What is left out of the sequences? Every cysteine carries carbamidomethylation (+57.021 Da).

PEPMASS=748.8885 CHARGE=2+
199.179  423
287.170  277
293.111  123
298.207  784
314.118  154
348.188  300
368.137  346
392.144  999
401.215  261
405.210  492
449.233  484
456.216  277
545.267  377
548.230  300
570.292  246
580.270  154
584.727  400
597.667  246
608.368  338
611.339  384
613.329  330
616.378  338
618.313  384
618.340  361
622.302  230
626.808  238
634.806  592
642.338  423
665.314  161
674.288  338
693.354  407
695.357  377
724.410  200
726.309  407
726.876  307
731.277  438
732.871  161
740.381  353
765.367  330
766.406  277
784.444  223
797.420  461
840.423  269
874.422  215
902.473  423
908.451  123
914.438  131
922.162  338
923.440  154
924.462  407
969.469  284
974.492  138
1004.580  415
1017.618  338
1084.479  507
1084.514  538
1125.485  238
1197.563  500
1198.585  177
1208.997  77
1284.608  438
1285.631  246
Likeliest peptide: LVSLDEFLMSTNK
P(correct): 99%
Modified residues: none
Chemical formula: C66H109N15O22S
Calculated monoisotopic mass: 1495.7592 Da
Precursor error: +2.1 ppm
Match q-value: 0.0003
Precursor neutral mass: 1495.762 Da
What each peak is: y9+ 1084.479; y10+ 1197.563; y4+ 449.233; y11+ 1284.608; y6+ 693.354; p-NH3++ 740.381; y8+ 969.469; y7+ 840.423; y5+ 580.270

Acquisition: Peptides were produced with trypsin as the protease. The experiment used timsTOF Pro as its mass spectrometer.